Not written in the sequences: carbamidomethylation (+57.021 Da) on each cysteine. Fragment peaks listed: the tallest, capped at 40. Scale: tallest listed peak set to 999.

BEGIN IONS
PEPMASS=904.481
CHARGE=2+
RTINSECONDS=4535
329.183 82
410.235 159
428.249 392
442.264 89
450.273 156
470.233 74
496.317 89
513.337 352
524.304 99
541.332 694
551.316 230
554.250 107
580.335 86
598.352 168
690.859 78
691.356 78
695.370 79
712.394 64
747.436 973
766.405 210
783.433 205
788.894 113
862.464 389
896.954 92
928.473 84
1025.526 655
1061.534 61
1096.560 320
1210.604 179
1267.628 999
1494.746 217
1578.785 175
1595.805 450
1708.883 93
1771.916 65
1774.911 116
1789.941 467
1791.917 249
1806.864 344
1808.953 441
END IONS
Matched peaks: 450.273 (y4); 551.316 (y5); 747.436 (y7); 862.464 (y8); 1025.526 (y9); 1096.560 (y10); 1210.604 (y11); 1267.628 (y12); 690.859 (y13++); 1494.746 (y14); 1595.805 (y15); 1708.883 (y16); 428.249 (b4); 541.332 (b5); 598.352 (b6); 712.394 (b7); 783.433 (b8); 1578.785 (y15-NH3); 410.235 (b4-H2O); 524.304 (b5-NH3); 695.370 (b7-NH3); 766.405 (b8-NH3); 513.337 (a5); 329.183 (internal-LTN); 442.264 (internal-LTNI); 691.356 (y13++ M+1)
Match: VLTNIGNAYDPVTGVFK (prob. 0.99)
Mods: none
Monoisotopic mass: 1806.9516 Da
Share of listed intensity explained: 76%
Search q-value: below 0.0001
Neutral mass: 1806.947 Da
Order not shown by the fragments: P11-V12, G14-K17

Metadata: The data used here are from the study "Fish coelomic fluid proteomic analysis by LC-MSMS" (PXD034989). The protein sample was treated with trypsin for digestion. Instrument used: timsTOF Pro.